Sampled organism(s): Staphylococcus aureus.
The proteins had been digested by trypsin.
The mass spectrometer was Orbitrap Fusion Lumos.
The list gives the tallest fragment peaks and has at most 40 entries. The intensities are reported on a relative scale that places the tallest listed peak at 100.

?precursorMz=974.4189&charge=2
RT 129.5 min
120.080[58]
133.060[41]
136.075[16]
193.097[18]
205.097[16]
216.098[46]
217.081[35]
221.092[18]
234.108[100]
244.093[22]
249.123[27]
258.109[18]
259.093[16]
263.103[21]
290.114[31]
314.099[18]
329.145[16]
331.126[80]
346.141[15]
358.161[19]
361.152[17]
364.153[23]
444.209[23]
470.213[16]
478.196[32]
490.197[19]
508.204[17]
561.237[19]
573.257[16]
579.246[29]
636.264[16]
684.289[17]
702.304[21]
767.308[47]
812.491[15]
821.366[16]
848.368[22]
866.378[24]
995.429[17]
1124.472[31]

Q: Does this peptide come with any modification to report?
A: No.

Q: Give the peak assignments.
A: 133.060 = y1 +N; 234.108 = y2 +T; 221.092 = b2 +GY; 508.204 = b5 +SAE; 636.264 = b6 +Q; 767.308 = b7 +M; 866.378 = b8 +V; 995.429 = b9 +E; 1124.472 = b10 +E; 216.098 = y2-H2O; 217.081 = y2-NH3; 364.153 = y3-NH3; 478.196 = y4-H2O; 290.114 = b3-H2O; 361.152 = b4-H2O; 490.197 = b5-H2O; 848.368 = b8-H2O; 193.097 = a2; 244.093 = QD internal; 249.123 = FT internal; 258.109 = EQ internal; 259.093 = EE internal; 263.103 = DF internal; 329.145 = AEQ internal; 331.126 = SQD internal; 358.161 = VEE internal; 444.209 = LSQD internal; 120.080 = imm(F); 136.075 = imm(Y)

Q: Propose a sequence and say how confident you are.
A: {"GYSAEQMVEELSQDFTN": "99%"}